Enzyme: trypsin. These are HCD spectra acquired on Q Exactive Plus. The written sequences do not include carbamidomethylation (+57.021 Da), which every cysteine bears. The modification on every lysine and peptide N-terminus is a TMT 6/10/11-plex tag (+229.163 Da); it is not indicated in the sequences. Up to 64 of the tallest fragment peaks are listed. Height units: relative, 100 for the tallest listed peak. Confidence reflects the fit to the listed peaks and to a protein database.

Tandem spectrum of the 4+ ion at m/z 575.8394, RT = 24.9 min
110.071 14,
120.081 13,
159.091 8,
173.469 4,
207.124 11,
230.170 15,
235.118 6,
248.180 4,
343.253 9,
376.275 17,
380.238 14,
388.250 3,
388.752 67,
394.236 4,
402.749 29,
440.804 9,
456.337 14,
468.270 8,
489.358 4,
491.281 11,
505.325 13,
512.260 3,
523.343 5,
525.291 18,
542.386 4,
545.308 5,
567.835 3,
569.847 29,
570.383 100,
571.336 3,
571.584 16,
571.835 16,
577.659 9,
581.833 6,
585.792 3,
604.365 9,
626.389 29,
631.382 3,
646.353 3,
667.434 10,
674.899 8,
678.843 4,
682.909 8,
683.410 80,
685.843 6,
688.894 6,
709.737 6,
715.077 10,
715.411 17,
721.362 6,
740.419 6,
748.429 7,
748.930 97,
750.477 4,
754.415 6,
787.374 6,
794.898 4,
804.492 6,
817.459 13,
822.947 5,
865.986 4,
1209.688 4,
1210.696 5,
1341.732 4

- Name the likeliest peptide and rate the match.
  LLNPHMNLEEFKK 98%

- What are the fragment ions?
  imm(H): 110.071
imm(F): 120.081
internal PH-CO: 207.124
whole tag: 230.170
internal PH: 235.118
b1: 343.253
y1: 376.275
b5-NH3++: 394.236
b5++: 402.749
y3++: 440.804
b2: 456.337
b6++: 468.270
y4++: 505.325
b7++: 525.291
a3: 542.386
y9+++: 545.308
y5++: 569.847
b3: 570.383
p-H2O++++: 571.336
p-NH3++++: 571.584
p-NH3++++ isotope: 571.835
y10+++: 577.659
b8++: 581.833
y6++: 626.389
b9++: 646.353
b4: 667.434
y7-NH3++: 674.899
y7++: 683.410
y8-NH3++: 740.419
y8++: 748.930
b5: 804.492
y9++: 817.459
y10++: 865.986

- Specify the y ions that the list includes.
  y1, y3, y4, y5, y6, y7, y8, y9 and y10.

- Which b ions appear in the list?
  b1, b2, b3, b4, b5, b6, b7, b8 and b9.